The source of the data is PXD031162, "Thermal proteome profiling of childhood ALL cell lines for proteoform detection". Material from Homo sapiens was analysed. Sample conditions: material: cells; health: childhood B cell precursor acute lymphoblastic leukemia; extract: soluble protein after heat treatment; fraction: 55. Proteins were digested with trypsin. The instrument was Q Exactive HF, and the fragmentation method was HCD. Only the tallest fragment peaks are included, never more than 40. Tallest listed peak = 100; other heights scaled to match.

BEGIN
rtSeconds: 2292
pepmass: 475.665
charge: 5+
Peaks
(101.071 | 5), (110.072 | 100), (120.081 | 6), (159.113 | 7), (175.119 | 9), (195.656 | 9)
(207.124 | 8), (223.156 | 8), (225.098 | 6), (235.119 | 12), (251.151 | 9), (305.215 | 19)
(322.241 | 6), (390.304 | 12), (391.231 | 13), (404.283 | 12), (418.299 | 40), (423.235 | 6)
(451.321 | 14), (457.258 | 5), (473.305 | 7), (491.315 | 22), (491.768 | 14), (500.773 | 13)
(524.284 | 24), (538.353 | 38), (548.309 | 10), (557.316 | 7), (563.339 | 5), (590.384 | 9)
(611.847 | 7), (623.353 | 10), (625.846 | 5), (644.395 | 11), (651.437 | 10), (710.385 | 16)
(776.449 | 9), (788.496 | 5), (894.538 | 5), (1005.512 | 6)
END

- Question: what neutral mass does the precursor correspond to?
  The value is 2373.289 Da, the product of (m/z − 1.00728) and 5.

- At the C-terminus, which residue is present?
  R = arginine.

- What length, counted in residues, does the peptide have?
  It contains 18 residues.

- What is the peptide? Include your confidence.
  (+304.21)-IPEHLPHQIASHSVTTFR
Estimated confidence: 0.99

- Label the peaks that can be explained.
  {"175.12": "y1", "423.24": "y3", "524.28": "y4", "623.35": "y5", "710.39": "y6", "1005.51": "y9", "418.30": "b1", "644.40": "b3", "391.23": "b4++", "894.54": "b5", "390.30": "a1", "207.12": "int PH-CO", "223.16": "int HL-CO", "225.10": "int SH", "235.12": "int PH", "251.15": "int HL", "101.07": "immonium Q", "110.07": "immonium H", "120.08": "immonium F", "305.22": "intact tag"}
Probably co-isolated: (+304.21)-VSVADHSLHLSK(+304.21) (4+), giving y1 451.32, b2 491.32, y2 538.35, b3 590.38, y3 651.44, b5 776.45, y4 788.50